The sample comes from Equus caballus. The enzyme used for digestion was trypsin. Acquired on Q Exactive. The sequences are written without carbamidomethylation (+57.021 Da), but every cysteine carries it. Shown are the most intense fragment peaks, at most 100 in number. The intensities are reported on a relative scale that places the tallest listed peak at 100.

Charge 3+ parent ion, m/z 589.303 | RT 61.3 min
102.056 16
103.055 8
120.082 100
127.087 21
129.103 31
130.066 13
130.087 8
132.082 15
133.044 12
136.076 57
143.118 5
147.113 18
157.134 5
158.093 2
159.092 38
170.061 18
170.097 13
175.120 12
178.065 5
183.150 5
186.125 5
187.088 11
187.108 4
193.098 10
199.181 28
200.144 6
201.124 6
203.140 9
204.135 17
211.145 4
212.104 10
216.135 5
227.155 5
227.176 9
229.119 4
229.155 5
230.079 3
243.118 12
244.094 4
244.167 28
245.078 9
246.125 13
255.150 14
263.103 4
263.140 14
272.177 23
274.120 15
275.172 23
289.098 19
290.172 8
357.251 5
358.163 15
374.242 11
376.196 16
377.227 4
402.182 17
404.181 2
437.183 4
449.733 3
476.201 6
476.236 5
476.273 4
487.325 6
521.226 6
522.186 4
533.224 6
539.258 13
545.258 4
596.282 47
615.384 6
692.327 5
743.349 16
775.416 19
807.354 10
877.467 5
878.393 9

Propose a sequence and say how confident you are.
SKEEAFDAICQLVAGK [very high, 99%]

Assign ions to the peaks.
120.082: Imm-F
129.103: y1-H2O
244.167: y5^2
275.172: y3
775.416: y7
147.113: y1
402.182: internal ICQ
204.135: y2
102.056: Imm-E
133.044: Imm-C(cam)
374.242: y4
807.354: b7
878.393: b8
130.087: y1-NH3
615.384: y6
487.325: y5
186.125: y2-H2O
692.327: b6
216.135: b2
187.108: y2-NH3
545.258: b5
404.181: b7^2
Probable second peptide in the scan: LISWYDNEFGYSNR (3+, m/z 588.61): y1 175.120, b2 227.176, y3 376.196, y4 539.258, y5 596.282, y6 743.349